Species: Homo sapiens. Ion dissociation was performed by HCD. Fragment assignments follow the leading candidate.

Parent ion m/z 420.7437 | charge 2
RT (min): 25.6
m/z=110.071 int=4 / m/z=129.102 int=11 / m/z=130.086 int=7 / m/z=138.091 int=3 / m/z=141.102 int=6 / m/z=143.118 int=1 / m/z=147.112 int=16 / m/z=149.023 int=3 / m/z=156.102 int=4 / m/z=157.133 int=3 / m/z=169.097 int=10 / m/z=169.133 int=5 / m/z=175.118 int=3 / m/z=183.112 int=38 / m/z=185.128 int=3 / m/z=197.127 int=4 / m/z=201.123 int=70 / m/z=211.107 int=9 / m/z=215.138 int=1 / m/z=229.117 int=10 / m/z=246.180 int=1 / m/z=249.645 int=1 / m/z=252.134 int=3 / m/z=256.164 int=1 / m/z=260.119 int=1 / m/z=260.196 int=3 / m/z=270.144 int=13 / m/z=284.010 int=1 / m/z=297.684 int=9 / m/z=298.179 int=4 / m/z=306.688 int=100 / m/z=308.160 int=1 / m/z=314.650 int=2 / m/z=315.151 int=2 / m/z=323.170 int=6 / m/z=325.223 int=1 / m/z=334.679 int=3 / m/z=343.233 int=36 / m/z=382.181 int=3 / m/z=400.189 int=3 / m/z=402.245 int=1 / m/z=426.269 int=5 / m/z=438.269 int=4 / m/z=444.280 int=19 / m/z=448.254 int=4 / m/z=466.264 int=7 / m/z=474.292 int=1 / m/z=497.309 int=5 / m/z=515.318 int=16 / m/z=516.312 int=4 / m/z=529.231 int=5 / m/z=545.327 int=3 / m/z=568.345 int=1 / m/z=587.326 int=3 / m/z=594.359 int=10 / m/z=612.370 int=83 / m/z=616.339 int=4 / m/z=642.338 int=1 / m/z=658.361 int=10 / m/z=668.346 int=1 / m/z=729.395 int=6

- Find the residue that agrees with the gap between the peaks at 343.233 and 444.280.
  That is a gap of 101.047, so it matches threonine (T) (residue mass 101.048).

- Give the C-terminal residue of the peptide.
  K (lysine).

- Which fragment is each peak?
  {"y1 +K": 147.112, "y2 +V": 246.180, "y3 +P": 343.233, "y4 +T": 444.280, "y5 +A": 515.318, "y6 +P": 612.370, "y6(2+)": 306.688, "b2 +EV": 229.117, "y1-H2O": 129.102, "y1-NH3": 130.086, "y3-H2O": 325.223, "y4-H2O": 426.269, "y5-H2O": 497.309, "y6-H2O": 594.359, "y6-H2O(2+)": 297.684, "b2-H2O": 211.107, "b3-H2O": 308.160, "a2": 201.123, "internal PA-CO": 141.102, "internal PA": 169.097, "internal VP-CO": 169.133, "internal VP": 197.127, "internal PAT-H2O": 252.134, "internal PAT": 270.144, "internal PATPV": 466.264}

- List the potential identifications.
  EVPATPVK
Confidence: very strong, 99%

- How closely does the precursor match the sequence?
  The error is -2.9 ppm, given a calculated m/z of 420.7449.